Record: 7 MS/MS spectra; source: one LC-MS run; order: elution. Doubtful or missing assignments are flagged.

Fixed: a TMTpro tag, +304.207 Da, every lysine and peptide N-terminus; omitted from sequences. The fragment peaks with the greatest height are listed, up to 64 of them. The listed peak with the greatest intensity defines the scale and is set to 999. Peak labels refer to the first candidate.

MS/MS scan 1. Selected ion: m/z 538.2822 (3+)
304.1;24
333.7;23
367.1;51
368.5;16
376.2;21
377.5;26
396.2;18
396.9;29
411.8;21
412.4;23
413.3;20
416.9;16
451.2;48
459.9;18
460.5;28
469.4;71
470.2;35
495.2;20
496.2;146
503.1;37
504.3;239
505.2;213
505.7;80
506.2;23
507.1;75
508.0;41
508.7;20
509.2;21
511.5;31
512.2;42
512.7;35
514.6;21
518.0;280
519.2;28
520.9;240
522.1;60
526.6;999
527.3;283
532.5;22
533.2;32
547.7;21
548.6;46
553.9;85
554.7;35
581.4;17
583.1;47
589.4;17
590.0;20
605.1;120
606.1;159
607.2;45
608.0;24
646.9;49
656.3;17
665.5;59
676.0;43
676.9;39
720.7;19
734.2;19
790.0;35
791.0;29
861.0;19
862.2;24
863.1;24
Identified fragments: {"304.1": "y2+ +ER", "518.0": "y4+ +TI", "605.1": "y5+ +S", "507.1": "b2+ +TT", "504.3": "b7++ or y9++", "519.2": "y4+ isotope"}
Assignment: TTPM(ox)ANASTIER isolated at M+1
Confidence: 0.99

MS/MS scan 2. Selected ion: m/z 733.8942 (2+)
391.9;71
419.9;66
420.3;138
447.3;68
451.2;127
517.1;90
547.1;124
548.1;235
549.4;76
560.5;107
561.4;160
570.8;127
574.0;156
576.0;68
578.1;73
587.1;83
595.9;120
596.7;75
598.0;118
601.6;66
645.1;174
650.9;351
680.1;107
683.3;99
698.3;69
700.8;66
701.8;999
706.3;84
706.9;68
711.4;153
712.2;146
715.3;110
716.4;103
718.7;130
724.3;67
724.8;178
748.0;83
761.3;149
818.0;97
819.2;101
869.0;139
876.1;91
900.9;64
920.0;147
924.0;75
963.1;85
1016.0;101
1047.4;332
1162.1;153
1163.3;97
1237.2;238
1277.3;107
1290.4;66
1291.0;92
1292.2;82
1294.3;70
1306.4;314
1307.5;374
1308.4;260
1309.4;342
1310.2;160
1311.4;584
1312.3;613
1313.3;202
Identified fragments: {"451.2": "y1+ +K", "598.0": "y2+ +F", "761.3": "y3+ +M(diox)", "1047.4": "y6+ +ASQ", "420.3": "b1+ +D", "578.1": "b3+ +AS", "706.3": "b4+ +Q", "724.8": "prec-H2O++"}
Assignment: DASQM(diox)FK
Confidence: 0.40
Runners-up: other (prob. 0.60)

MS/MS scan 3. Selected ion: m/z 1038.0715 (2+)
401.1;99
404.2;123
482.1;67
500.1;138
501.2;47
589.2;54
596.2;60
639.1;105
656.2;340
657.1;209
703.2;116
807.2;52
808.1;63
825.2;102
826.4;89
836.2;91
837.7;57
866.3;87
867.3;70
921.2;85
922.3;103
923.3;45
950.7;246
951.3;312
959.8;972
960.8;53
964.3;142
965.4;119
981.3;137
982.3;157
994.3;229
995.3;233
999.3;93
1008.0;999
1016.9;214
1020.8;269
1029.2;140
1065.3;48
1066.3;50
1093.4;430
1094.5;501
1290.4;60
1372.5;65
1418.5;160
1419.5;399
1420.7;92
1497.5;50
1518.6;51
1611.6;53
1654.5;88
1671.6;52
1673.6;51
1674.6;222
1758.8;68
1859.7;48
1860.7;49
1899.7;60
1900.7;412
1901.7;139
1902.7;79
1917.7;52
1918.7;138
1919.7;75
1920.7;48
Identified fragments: {"401.1": "y3+ +PER", "656.2": "y5+ +VR", "981.3": "y8+ +PVE", "807.2": "y14++", "836.2": "y15++ +G", "404.2": "b1+ +V", "589.2": "b4+ +GGA", "703.2": "b5+ +N", "866.3": "b6+ +Y", "994.3": "b7+ +Q", "1093.4": "b8+ +V", "1418.5": "b11+ +PVE", "1673.6": "b13+ +VR", "639.1": "y5-NH3+", "964.3": "y8-NH3+", "482.1": "y8-H2O++", "500.1": "b3-H2O+", "501.2": "b3-H2O+ isotope"}
Assignment: VGGANYQVPVEVRPER isolated at M+1
Confidence: 0.98

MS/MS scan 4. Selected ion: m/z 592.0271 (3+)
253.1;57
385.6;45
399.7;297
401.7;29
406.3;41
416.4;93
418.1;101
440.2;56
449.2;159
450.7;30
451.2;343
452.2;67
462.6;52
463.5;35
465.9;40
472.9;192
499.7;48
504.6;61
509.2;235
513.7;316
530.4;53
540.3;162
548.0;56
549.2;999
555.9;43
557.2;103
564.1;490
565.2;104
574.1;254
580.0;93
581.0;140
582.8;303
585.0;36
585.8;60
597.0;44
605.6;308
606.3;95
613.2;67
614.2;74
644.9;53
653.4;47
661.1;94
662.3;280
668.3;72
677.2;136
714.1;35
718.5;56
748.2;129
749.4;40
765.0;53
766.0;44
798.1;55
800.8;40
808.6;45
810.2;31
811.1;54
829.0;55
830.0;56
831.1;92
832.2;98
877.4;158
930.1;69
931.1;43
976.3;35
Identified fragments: {"451.2": "y1+ +K", "564.1": "y2+ +I", "677.2": "y3+ +I", "748.2": "y4+ +A", "877.4": "y5+ +E", "976.3": "y6+ +V", "557.2": "y7++ +H", "614.2": "y8++ +N", "661.1": "b3+ +Q(deam)LN", "798.1": "b4+ +H", "399.7": "b4++", "449.2": "b5++ +V", "513.7": "b6++ +E", "549.2": "b7++ +A", "605.6": "b8++ +I", "662.3": "b9++ +I", "540.3": "b7-H2O++", "452.2": "y1+ isotope", "565.2": "y2+ isotope", "749.4": "y4+ isotope"}
Assignment: Q(deam)LNHVEAIIK
Confidence: 0.70
Runners-up: QLN(deam)HVEAIIK (prob. 0.25)
These differ only in where the modification sits.

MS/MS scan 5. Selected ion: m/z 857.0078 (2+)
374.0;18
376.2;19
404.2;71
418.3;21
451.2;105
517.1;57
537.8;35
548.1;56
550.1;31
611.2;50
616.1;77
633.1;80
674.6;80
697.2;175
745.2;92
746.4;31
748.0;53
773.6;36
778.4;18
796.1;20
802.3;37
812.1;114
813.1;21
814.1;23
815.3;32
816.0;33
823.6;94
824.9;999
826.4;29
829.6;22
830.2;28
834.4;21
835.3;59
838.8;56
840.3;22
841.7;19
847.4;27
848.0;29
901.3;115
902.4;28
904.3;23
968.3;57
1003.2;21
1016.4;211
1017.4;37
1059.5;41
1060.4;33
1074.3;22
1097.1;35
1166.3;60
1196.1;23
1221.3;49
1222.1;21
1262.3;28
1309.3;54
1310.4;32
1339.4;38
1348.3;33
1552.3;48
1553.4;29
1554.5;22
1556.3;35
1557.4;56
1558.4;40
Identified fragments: {"451.2": "y1+ +K", "550.1": "y2+ +V", "697.2": "y3+ +M(ox)", "812.1": "y4+ +N(deam)", "968.3": "y6+ +GV", "404.2": "b1+ +V", "517.1": "b2+ +L", "616.1": "b3+ +V", "745.2": "b4+ +E", "802.3": "b5+ +G", "901.3": "b6+ +V", "1016.4": "b7+ +N(deam)", "813.1": "y4+ isotope", "902.4": "b6+ isotope", "1017.4": "b7+ isotope"}
Assignment: VLVEGVN(deam)M(ox)VK
Confidence: 0.99

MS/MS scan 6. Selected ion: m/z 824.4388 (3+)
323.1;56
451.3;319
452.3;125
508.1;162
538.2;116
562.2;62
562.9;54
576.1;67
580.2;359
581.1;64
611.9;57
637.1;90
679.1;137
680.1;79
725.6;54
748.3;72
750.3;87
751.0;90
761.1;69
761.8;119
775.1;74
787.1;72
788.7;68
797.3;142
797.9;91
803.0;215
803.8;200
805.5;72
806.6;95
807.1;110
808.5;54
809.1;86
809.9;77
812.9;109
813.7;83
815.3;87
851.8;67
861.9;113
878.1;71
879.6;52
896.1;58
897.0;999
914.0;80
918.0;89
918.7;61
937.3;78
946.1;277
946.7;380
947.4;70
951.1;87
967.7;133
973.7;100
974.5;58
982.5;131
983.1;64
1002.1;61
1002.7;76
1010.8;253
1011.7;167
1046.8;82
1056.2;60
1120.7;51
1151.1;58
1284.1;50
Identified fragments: {"451.3": "y1+ +K", "580.2": "y2+ +E", "750.3": "y4+ +AV", "1120.7": "y8+", "725.6": "y11++ +EAE", "761.1": "y12++ +A", "611.9": "b9++", "761.8": "b12++ +ENG", "797.3": "b13++ +A", "861.9": "b14++ +Q", "897.0": "b15++ +A", "946.7": "b16++ +V", "1010.8": "b17++ +E", "562.2": "y2-H2O+", "452.3": "y1+ isotope", "581.1": "y2+ isotope"}
Assignment: N(deam)GFEVVAEAENGAQAVEK
Confidence: 0.80
Runners-up: other (prob. 0.20)

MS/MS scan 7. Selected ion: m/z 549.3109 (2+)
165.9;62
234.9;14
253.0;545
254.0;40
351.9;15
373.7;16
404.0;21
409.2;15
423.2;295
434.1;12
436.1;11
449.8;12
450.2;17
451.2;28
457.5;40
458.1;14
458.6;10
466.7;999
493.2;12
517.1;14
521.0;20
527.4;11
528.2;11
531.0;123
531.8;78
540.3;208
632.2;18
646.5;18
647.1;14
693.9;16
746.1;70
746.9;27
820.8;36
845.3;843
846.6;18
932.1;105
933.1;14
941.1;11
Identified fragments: {"165.9": "y1+ +F", "253.0": "y2+ +S", "404.0": "b1+ +V", "746.1": "b4+ +LDN", "845.3": "b5+ +V", "932.1": "b6+ +S", "540.3": "prec-H2O++", "933.1": "b6+ isotope"}
Assignment: VLDNVSF
Confidence: 0.99

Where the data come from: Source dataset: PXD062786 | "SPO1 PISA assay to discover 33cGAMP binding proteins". Biological source: Bacillus phage SPO1. Sample details: material: phage-infected cell lysate; extract: soluble protein after heat treatment (PISA); multiplexed conditions: buffer control, 3′3′-cGAMP 200 µM, 3′3′-cGG 200 µM; heat gradient 48–58 °C. Protein cleavage by trypsin. Note that the data were acquired on Orbitrap Eclipse with CID fragmentation. Fragment m/z values are accurate only to about 0.5.